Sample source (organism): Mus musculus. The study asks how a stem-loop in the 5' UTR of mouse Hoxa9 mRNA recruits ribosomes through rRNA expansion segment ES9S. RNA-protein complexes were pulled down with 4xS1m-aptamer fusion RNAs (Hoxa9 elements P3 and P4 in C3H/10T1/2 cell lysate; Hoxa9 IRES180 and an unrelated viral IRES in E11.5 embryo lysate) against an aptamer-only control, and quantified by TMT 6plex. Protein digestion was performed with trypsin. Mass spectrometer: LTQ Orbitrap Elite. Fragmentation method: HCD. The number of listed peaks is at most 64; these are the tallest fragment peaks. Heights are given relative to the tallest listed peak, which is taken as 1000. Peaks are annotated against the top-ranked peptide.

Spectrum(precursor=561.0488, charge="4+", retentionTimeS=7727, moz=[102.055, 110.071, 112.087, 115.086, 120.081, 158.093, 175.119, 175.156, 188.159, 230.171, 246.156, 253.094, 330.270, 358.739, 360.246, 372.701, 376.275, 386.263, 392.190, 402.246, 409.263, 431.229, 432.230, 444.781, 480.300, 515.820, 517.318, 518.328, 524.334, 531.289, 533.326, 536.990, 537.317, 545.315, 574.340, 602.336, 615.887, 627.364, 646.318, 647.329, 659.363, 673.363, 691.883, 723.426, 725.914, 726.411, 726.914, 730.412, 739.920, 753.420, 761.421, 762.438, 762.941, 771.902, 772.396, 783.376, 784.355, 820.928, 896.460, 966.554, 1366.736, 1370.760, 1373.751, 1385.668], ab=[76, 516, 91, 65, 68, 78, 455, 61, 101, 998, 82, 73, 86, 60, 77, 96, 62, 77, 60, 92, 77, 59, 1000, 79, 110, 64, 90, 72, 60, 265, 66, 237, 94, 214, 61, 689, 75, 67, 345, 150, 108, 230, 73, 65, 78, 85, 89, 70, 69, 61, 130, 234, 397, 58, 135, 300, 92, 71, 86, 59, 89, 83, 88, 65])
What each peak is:
mz,ion
175.119,y1 +R
402.246,y3 +NL
531.289,y4 +E
646.318,y5 +D
783.376,y6 +H
392.190,y6++
896.460,y7 +I
627.364,y8++ +K(tmt)
691.883,y9++ +E
771.902,y10++ +C(cam)
432.230,b2 +(tmt)-SD
545.315,b3 +L
602.336,b4 +G
673.363,b8++
158.093,y1-NH3
517.318,a3
574.340,a4
253.094,int. HD
102.055,imm(E)
110.071,imm(H)
112.087,imm(R-NH3)
230.171,tag ion
Candidates:
1. (tmt)-SDLGPC(cam)EK(tmt)IHDENLR (prob. 99%)
Elemental formula: C89[13C]8H159N25[15N]2O31S
Error: +1.6 ppm
Bonds covered: 12 of 14
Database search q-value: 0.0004
Source protein: Luc7-like protein 3 (Luc7l3, Q5SUF2)
Position in protein: 53-67
Organism: Mus musculus
Measured neutral mass: 2240.166 Da
Order not fixed by the main ion series: S1-D2, N13-L14